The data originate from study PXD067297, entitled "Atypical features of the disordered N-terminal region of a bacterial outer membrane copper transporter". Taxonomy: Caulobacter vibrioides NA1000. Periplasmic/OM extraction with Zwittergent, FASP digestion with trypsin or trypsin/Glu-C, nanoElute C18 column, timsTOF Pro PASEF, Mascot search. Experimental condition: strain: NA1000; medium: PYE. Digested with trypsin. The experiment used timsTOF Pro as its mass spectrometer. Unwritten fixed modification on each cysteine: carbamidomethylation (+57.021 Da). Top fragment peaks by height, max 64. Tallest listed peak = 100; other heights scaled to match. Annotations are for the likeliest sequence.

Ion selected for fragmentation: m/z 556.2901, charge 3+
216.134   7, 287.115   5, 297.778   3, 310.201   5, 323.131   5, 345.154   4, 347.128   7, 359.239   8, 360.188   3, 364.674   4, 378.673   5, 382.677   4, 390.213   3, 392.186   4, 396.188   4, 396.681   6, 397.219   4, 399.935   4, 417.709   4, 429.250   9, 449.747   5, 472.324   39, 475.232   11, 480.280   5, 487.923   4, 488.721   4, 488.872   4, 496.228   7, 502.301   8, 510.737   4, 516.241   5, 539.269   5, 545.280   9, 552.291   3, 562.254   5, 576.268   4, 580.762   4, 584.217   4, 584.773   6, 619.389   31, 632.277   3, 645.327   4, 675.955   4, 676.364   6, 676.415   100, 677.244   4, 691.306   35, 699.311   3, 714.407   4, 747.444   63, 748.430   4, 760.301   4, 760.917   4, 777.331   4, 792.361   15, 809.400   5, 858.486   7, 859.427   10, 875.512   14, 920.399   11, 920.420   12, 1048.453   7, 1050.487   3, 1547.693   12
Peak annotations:
- 359.239: y3+ +IAR
- 472.324: y4+ +L
- 619.389: y5+ +F
- 310.201: y5++
- 676.415: y6+ +G
- 747.444: y7+ +A
- 875.512: y8+ +Q
- 216.134: b2+ +SK
- 475.232: b5+ +GAM
- 691.306: b7+ +SE
- 792.361: b8+ +T
- 396.681: b8++
- 920.420: b9+ +Q
- 496.228: b10++ +A
- 1048.453: b11+ +G
- 858.486: y8-NH3+
Call: SKGAMSETQAGFLIAR
Estimated confidence: very strong, 99%
Molecular formula: C71H119N21O23S | Theoretical neutral mass: 1665.8508 Da | Precursor mass error: -1.4 ppm | Matched intensity: 61% | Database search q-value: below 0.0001 | Protein's organism: Caulobacter vibrioides | Measured neutral mass: 1665.848 Da | Residues the ladder does not order: S1-K2, G3-M5, S6-E7, I14-R16